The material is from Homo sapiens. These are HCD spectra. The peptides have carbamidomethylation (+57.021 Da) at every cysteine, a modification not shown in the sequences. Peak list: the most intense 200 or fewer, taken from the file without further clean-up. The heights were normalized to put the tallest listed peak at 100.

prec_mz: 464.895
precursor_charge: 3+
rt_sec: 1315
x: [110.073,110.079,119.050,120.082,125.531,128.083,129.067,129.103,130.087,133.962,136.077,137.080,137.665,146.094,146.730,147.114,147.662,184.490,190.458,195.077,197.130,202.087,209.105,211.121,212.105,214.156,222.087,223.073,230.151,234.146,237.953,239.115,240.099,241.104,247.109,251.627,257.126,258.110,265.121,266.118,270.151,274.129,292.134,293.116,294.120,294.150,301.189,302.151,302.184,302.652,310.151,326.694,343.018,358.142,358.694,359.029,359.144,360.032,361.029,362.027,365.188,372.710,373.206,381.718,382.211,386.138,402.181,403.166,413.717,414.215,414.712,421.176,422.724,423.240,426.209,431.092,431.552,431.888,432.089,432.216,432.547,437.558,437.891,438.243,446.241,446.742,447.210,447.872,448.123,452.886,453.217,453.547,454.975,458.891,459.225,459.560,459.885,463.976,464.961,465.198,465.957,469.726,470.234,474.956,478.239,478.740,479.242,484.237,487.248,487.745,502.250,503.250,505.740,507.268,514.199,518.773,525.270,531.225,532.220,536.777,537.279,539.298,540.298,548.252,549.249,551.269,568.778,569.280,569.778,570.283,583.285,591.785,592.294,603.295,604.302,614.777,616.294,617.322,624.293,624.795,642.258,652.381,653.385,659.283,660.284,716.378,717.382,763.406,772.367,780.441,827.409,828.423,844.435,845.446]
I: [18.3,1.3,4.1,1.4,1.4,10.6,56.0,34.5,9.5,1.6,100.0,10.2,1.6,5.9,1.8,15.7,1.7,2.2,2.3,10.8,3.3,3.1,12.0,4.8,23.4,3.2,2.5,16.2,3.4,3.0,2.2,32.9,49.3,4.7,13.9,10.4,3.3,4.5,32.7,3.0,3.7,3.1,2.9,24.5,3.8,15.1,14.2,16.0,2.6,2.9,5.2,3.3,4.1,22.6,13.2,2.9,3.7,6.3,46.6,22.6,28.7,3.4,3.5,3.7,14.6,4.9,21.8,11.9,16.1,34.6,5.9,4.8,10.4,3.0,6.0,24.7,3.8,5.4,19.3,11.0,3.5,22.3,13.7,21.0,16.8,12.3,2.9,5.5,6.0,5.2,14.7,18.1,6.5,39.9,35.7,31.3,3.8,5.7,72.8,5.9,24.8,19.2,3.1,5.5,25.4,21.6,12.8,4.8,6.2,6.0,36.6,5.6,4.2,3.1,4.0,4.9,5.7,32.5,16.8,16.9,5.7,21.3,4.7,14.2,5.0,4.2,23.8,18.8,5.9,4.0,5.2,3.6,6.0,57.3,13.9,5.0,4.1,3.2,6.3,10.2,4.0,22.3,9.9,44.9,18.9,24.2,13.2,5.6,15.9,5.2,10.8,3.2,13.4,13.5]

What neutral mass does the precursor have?
The neutral mass is 1391.663 Da, from (m/z − 1.00728) × 3.

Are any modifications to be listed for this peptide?
Yes. Mods: oxidation on M10.

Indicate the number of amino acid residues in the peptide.
Residues: 11.

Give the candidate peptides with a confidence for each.
QQYEQLTHAM[Oxidation]K [0.99]

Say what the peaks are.
147.114 [y1] | 294.150 [y2] | 365.188 [y3] | 502.250 [y4] | 251.627 [y4++] | 603.295 [y5] | 302.151 [y5++] | 716.378 [y6] | 358.694 [y6++] | 844.435 [y7] | 422.724 [y7++] | 487.248 [y8++] | 568.778 [y9++] | 257.126 [b2] | 129.103 [y1-H2O] | 130.087 [y1-NH3] | 230.151 [y2-CH4SO] | 301.189 [y3-CH4SO] | 484.237 [y4-H2O] | 539.298 [y5-CH4SO] | 270.151 [y5-CH4SO++] | 652.381 [y6-CH4SO] | 326.694 [y6-CH4SO++] | 780.441 [y7-CH4SO] | 827.409 [y7-NH3] | 413.717 [y7-H2O++] | 414.215 [y7-NH3++] | 478.239 [y8-H2O++] | 536.777 [y9-CH4SO++] | 624.293 [y10-NH3++] | 239.115 [b2-H2O] | 240.099 [b2-NH3] | 402.181 [b3-H2O] | 403.166 [b3-NH3] | 531.225 [b4-H2O] | 659.283 [b5-H2O] | 772.367 [b6-H2O] | 505.740 [b8-H2O++] | 614.777 [b10-H2O++] | 458.891 [precursor-H2O+++] | 209.105 [internal HA] | 258.110 [internal EQ] | 265.121 [internal YE-CO] | 292.134 [internal QY] | 293.116 [internal YE] | 310.151 [internal THA] | 421.176 [internal QYE] | 423.240 [internal LTHA] | 110.073 [immonium H] | 136.077 [immonium Y] | 137.080 [immonium Y isotope] | 241.104 [b2-NH3 isotope] | 294.120 [internal YE isotope] | 302.652 [y5++ isotope] | 459.225 [precursor-H2O+++ isotope] | 459.560 [precursor-H2O+++ 2nd isotope] | 478.740 [y8-H2O++ isotope] | 479.242 [y8-H2O++ 2nd isotope] | 487.745 [y8++ isotope] | 503.250 [y4 isotope] | 537.279 [y9-CH4SO++ isotope] | 540.298 [y5-CH4SO isotope] | 569.280 [y9++ isotope] | 569.778 [y9++ 2nd isotope] | 570.283 [y9++ 3rd isotope] | 604.302 [y5 isotope] | 653.385 [y6-CH4SO isotope] | 660.284 [b5-H2O isotope] | 717.382 [y6 isotope] | 845.446 [y7 isotope]

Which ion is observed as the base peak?
The annotation at m/z 136.077 is immonium Y, which stands for the immonium ion of tyrosine.

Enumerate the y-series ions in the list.
y1, y2, y3, y4, y5, y6, y7, y8 and y9.

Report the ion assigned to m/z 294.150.
You are looking at y2 at m/z 294.150, which corresponds to the last 2 residues (MK), charge 1+.

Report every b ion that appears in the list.
b2.